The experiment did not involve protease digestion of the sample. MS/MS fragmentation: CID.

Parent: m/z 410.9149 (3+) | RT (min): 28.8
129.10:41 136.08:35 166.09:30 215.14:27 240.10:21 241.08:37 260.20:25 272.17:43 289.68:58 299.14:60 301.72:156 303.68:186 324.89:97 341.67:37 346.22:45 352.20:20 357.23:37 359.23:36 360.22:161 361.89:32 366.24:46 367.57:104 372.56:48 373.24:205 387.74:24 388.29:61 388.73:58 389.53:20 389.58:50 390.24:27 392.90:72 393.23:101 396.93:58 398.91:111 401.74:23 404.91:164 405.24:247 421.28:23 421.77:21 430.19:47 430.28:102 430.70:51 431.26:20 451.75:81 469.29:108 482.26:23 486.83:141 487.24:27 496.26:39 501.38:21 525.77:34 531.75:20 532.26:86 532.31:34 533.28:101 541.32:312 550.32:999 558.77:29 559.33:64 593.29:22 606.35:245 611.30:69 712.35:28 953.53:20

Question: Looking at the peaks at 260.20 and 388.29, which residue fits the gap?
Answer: The match is lysine (K): gap 128.09, residue mass 128.09.

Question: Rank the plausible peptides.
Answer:
1) EELKETIKKL, firm

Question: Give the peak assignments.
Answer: 260.20 = y2, 388.29 = y3, 501.38 = y4, 301.72 = y5^2+, 366.24 = y6^2+, 430.28 = y7^2+, 486.83 = y8^2+, 324.89 = y8^3+, 550.32 = b9^2+, 357.23 = y6-H2O^2+, 421.28 = y7-H2O^2+, 421.77 = y7-NH3^2+, 241.08 = b2-H2O, 482.26 = b4-H2O, 611.30 = b5-H2O, 712.35 = b6-H2O, 953.53 = b8-H2O, 541.32 = b9-H2O^2+, 404.91 = p-H2O^3+, 215.14 = int TI